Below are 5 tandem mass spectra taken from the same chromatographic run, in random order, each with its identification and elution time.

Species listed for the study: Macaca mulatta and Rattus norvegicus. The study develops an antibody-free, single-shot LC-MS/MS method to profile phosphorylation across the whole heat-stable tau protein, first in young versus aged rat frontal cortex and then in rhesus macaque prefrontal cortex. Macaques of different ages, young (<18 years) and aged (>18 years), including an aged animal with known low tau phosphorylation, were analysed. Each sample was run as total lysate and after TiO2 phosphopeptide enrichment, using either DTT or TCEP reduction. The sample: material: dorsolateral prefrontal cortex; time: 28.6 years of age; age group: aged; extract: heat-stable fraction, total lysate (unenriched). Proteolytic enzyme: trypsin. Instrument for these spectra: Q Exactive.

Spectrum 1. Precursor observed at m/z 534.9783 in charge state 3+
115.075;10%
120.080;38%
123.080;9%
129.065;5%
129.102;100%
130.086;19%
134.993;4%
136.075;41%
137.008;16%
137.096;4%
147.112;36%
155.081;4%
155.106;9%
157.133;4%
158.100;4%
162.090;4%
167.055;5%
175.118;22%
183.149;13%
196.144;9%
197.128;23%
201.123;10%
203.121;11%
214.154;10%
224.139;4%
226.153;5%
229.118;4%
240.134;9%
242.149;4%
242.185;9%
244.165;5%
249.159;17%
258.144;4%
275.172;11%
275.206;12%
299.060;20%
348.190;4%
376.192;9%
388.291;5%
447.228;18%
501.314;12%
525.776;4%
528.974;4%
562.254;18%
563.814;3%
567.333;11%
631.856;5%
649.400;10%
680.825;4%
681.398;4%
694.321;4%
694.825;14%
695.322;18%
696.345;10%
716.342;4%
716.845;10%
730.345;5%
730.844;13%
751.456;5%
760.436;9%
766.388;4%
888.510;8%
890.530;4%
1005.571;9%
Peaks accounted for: 147.112 -> y1 +K, 275.206 -> y2 +K, 388.291 -> y3 +L, 649.400 -> y5 +NF, 1005.571 -> y8 +DLQ, 567.333 -> y9++ +K, 631.856 -> y10++ +E, 681.398 -> y11++ +V, 242.149 -> b2 +QL, 129.102 -> y1-H2O, 130.086 -> y1-NH3, 760.436 -> y6-NH3, 224.139 -> b2-H2O, 696.345 -> b6-NH3, 348.190 -> b6-H2O++, 525.776 -> b9-H2O++, 214.154 -> a2, 528.974 -> prec-H2O+++, 120.080 -> immonium F
Suggested sequence: QLVEKDLQNFLKK
How sure: 99%
Retention time: 138.2 min

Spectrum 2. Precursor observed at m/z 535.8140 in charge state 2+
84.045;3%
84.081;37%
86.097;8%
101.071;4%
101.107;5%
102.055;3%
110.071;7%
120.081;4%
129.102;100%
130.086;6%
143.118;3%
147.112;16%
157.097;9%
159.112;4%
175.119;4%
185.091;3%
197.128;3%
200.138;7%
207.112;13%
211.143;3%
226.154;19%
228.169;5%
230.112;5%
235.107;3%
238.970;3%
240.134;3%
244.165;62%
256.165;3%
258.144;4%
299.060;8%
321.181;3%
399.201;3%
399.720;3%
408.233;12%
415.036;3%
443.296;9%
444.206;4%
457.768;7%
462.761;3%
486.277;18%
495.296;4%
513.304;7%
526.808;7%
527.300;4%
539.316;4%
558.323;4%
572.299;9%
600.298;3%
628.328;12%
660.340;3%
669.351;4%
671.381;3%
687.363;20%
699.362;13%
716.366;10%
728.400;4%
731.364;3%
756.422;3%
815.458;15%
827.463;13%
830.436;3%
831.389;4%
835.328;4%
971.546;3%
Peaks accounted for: 147.112 -> y1 +K, 244.165 -> y2 +P, 443.296 -> y4 +AK, 558.323 -> y5 +D, 687.363 -> y6 +E, 815.458 -> y7 +K, 408.233 -> y7++, 457.768 -> y8++ +V, 971.546 -> y9 +G, 486.277 -> y9++, 157.097 -> b2 +VG, 256.165 -> b3 +V, 513.304 -> b5 +KE, 628.328 -> b6 +D, 699.362 -> b7 +A, 827.463 -> b8 +K, 462.761 -> b9++ +P, 130.086 -> y1-NH3, 226.154 -> y2-H2O, 669.351 -> y6-H2O, 399.720 -> y7-NH3++, 129.102 -> a2, 228.169 -> a3, 526.808 -> prec-H2O++, 527.300 -> prec-NH3++, 200.138 -> int(AK), 240.134 -> int(KE-H2O), 258.144 -> int(KE), 444.206 -> int(KEDA), 84.045 -> immonium E-H2O, 84.081 -> immonium K-NH3, 101.107 -> immonium K, 102.055 -> immonium E
Suggested sequence: VGVKEDAKPK
How sure: 99%
Retention time: 37.6 min

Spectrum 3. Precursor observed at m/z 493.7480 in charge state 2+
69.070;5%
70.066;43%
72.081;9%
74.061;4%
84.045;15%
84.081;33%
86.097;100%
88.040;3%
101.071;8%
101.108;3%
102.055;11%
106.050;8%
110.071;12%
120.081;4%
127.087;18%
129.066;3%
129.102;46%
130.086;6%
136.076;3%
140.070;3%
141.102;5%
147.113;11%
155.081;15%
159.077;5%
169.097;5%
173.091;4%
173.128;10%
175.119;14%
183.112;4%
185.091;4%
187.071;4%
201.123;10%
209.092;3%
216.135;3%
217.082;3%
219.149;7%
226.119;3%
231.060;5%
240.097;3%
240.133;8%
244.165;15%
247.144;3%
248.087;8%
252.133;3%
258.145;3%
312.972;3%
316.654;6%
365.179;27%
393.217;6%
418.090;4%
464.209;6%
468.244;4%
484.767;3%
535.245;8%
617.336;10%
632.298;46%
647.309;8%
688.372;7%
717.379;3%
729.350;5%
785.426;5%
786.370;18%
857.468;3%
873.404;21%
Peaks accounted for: 175.119 -> y1 +R, 464.209 -> y4 +SSD, 535.245 -> y5 +A, 632.298 -> y6 +P, 316.654 -> y6++, 729.350 -> y7 +P, 365.179 -> y7++, 786.370 -> y8 +G, 873.404 -> y9 +S, 201.123 -> b2 +IS, 258.145 -> b3 +G, 183.112 -> b2-H2O, 240.133 -> b3-H2O, 173.128 -> a2, 127.087 -> int(GP-CO), 141.102 -> int(PA-CO), 155.081 -> int(GP), 159.077 -> int(AS), 169.097 -> int(PA), 252.133 -> int(GPP), 70.066 -> immonium P, 86.097 -> immonium L/I, 88.040 -> immonium D
Suggested sequence: ISGPPASSDR
How sure: 99%
Retention time: 34.5 min

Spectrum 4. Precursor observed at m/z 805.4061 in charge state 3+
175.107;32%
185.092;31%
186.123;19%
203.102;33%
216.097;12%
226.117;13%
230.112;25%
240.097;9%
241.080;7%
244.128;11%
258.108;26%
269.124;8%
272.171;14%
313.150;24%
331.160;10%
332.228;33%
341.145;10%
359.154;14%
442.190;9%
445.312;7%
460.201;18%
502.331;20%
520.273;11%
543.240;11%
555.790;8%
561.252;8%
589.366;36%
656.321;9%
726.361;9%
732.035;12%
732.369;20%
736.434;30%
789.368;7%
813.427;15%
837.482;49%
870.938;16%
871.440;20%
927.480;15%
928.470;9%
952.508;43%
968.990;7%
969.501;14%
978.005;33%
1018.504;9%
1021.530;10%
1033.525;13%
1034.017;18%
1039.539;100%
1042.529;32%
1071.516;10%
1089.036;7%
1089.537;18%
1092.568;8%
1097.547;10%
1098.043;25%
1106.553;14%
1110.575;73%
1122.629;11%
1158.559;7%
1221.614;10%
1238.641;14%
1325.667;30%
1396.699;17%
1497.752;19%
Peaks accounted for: 332.228 -> y3 +GKK, 445.312 -> y4 +I, 502.331 -> y5 +G, 589.366 -> y6 +S, 736.434 -> y7 +F, 837.482 -> y8 +T, 952.508 -> y9 +D, 1039.539 -> y10 +S, 520.273 -> y10++, 1110.575 -> y11 +A, 555.790 -> y11++, 1238.641 -> y12 +Q, 1325.667 -> y13 +S, 1396.699 -> y14 +A, 1497.752 -> y15 +T, 813.427 -> y16++ +K, 870.938 -> y17++ +D, 927.480 -> y18++ +I, 978.005 -> y19++ +T, 1042.529 -> y20++ +E, 1106.553 -> y21++ +Q, 203.102 -> b2 +TT, 331.160 -> b3 +Q, 460.201 -> b4 +E, 561.252 -> b5 +T, 789.368 -> b7 +ID, 1018.504 -> b9 +KT, 1089.537 -> b10 +A, 1021.530 -> y10-H2O, 1092.568 -> y11-H2O, 1221.614 -> y12-NH3, 1033.525 -> y20-H2O++, 1034.017 -> y20-NH3++, 1097.547 -> y21-H2O++, 1098.043 -> y21-NH3++, 185.092 -> b2-H2O, 313.150 -> b3-H2O, 442.190 -> b4-H2O, 543.240 -> b5-H2O, 656.321 -> b6-H2O, 1158.559 -> b11-H2O, 175.107 -> a2, 186.123 -> int(GK), 216.097 -> int(SQ), 230.112 -> int(TQ), 240.097 -> int(QE-H2O), 244.128 -> int(DK), 258.108 -> int(QE), 341.145 -> int(TQE-H2O), 359.154 -> int(TQE), 871.440 -> y17++ iso1
Suggested sequence: TTQETIDKTASQASDTFSGIGKK
How sure: 99%
Retention time: 112.9 min

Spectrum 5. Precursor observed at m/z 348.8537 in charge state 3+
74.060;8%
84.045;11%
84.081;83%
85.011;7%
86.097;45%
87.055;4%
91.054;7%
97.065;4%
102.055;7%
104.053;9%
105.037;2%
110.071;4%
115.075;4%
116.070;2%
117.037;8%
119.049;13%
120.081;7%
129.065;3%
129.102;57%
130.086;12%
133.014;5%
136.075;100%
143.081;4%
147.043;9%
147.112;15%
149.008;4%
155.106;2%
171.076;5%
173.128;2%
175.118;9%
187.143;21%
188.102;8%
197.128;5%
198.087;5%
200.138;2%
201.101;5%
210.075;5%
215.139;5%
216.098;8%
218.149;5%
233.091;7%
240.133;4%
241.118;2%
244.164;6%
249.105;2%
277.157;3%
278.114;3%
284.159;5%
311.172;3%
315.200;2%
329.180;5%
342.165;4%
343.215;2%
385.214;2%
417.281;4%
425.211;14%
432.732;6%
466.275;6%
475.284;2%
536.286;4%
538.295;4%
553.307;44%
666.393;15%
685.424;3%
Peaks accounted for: 147.112 -> y1 +K, 74.060 -> y1++, 466.275 -> y3 +YR, 553.307 -> y4 +S, 277.157 -> y4++, 666.393 -> y5 +I, 278.114 -> b2 +YN, 129.102 -> y1-H2O, 130.086 -> y1-NH3, 536.286 -> y4-NH3, 432.732 -> y7-NH3++, 311.172 -> int(NTI-H2O), 329.180 -> int(NTI), 84.081 -> immonium K-NH3, 86.097 -> immonium L/I, 87.055 -> immonium N, 136.075 -> immonium Y
Suggested sequence: YNTISYRK
How sure: 99%
Retention time: 50.4 min